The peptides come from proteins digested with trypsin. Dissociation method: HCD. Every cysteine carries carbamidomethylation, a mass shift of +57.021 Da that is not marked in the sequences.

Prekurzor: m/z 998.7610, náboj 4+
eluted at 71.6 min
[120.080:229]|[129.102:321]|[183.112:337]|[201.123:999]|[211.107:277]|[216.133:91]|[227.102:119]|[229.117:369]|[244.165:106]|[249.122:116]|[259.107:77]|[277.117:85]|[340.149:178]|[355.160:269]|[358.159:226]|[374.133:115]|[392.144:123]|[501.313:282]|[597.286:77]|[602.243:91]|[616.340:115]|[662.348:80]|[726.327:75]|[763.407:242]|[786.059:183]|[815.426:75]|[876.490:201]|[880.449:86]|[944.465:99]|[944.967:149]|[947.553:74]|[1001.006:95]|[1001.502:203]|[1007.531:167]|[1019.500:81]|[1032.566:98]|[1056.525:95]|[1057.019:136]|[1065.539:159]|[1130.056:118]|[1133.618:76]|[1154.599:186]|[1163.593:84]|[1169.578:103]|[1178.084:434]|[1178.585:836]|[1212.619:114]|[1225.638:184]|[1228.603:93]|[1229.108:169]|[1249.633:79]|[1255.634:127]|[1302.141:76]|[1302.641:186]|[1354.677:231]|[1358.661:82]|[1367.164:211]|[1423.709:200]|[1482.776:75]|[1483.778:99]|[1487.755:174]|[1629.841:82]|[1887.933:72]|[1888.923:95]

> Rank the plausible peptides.
* EVEFDASKIKIEFTPEQIEEFKEAFMLFDRTPK - confident, 99%

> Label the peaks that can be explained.
201.123: a2+, 1178.585: y19++ iso1, 1178.084: y19++, 229.117: b2+, 129.102: y1-H2O+, 501.313: y4+, 211.107: b2-H2O+, 355.160: PEQ internal, 763.407: y6+, 1354.677: y11+, 120.080: F immonium, 358.159: b3+, 1001.502: y16++ iso1, 876.490: y7+, 1154.599: y9+, 1302.641: y21++ iso1, 1225.638: y10+, 340.149: b3-H2O+, 1229.108: y20++ iso1, 1007.531: y8+, 944.967: y15++ iso1, 1057.019: y17-NH3++ iso1, 392.144: EFD internal, 227.102: PE internal, 249.122: FT internal, 374.133: EFD-H2O internal, 616.340: y5+, 244.165: y2+, 1169.578: y19-NH3++, 944.465: y15++, 1483.778: y12+ iso1, 1056.525: y17-NH3++, 1888.923: y15+ iso1, 1001.006: y16++, 1228.603: y20++, 216.133: SK internal, 602.243: b5-H2O+, 277.117: EF internal, 1629.841: y13+, 1019.500: b9+, 597.286: PEQIE internal, 259.107: EF-H2O internal, 1302.141: y21++, 726.327: PEQIEE internal, 1482.776: y12+, 815.426: y13++, 1887.933: y15+

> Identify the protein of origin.
Myosin light chain 3 (MYL3, P08590), residues 34 to 66.

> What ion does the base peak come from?
The annotation at m/z 201.123 is a2+, which stands for the first 2 residues (EV), charge 1+, minus CO.

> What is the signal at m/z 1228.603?
The signal at m/z 1228.603 corresponds to y20++, namely the last 20 residues (TPEQIEEFKEAFMLFDRTPK), charge 2+.

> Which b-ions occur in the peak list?
b2, b3 and b9.